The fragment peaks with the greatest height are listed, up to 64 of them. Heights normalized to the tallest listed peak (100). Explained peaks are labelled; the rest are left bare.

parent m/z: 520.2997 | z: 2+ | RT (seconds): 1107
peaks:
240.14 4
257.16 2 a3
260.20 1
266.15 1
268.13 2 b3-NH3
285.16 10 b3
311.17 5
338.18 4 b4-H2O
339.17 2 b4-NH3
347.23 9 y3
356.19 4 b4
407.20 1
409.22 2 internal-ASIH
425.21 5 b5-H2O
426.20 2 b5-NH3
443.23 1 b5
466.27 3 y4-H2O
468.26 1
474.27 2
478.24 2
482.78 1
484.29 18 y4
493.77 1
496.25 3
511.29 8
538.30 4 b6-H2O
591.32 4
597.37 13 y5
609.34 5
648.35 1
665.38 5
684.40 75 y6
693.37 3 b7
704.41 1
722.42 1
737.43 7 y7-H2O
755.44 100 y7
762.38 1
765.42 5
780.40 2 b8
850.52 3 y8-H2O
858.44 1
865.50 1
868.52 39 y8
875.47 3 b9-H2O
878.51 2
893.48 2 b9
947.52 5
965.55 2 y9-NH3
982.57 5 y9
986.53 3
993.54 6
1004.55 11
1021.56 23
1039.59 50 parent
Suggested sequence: GNLASIHSLK
Chance of being right: 99%
Elemental formula: C45H78N14O14 | Precursor error: +2.6 ppm | Matched intensity: 77% | Backbone bonds with an ion: 9 of 9 | Precursor neutral mass: 1038.585 Da | Order not fixed by the main ion series: none

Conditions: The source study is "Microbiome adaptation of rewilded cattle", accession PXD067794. Material from Bos taurus was analysed. Experimental condition: material: feces; setting: rewilded free-ranging herd, forest and coastal foraging; extract: microbial cell protein, in-gel tryptic digest. The peptides come from proteins digested with trypsin. Analysis was carried out on timsTOF Pro.